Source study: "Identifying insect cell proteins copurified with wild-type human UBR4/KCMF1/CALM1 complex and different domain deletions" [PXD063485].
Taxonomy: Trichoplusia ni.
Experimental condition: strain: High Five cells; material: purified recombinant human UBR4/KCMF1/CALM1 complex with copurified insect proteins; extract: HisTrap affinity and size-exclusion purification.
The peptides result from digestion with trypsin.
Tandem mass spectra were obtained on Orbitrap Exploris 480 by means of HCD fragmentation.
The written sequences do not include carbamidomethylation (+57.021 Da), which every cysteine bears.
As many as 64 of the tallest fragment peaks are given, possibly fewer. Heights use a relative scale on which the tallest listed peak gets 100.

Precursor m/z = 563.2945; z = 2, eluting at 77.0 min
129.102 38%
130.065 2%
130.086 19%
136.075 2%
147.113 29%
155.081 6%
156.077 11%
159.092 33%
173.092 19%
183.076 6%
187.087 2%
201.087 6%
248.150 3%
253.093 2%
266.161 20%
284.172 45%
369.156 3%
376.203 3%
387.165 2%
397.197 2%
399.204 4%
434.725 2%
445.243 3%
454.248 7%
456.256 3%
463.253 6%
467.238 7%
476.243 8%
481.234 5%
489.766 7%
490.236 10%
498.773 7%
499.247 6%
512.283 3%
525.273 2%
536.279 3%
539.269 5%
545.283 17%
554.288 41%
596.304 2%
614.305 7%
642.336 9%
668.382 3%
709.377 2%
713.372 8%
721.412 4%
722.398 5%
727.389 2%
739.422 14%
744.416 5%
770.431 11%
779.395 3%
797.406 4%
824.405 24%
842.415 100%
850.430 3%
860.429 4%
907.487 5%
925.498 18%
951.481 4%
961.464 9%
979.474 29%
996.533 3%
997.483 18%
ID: EAWARLDHK
Estimated confidence: very strong
Alternative assignments: none close
Modifications: none
Elemental formula: C50H76N16O14
Monoisotopic mass: 1124.5727 Da
Precursor error: +1.6 ppm
Backbone bonds with an ion: 8 of 8
Measured neutral mass: 1124.574 Da
Residues the ladder does not order: none
Fragment annotation: b7 (842.415); y2 (284.172); prec-H2O++ (554.288); y1-H2O (129.102); immonium W (159.092); y1 (147.113); b8 (979.474); b7-H2O (824.405); y2-H2O (266.161); y1-NH3 (130.086); a2 (173.092); y7 (925.498); y6 (739.422); b8++ (490.236); b8-H2O (961.464); b5 (614.305); y8++ (498.773); y7-H2O++ (454.248); y8-H2O++ (489.766); b2 (201.087); y7++ (463.253); b2-H2O (183.076); b8-H2O++ (481.234); y6-NH3 (722.398); y7-H2O (907.487); y6-H2O (721.412); a8 (951.481); y8 (996.533); b3-H2O (369.156); internal-ARLD (456.256); y4 (512.283); y5 (668.382); internal-DH (253.093); b6 (727.389); b3 (387.165); b6-H2O (709.377)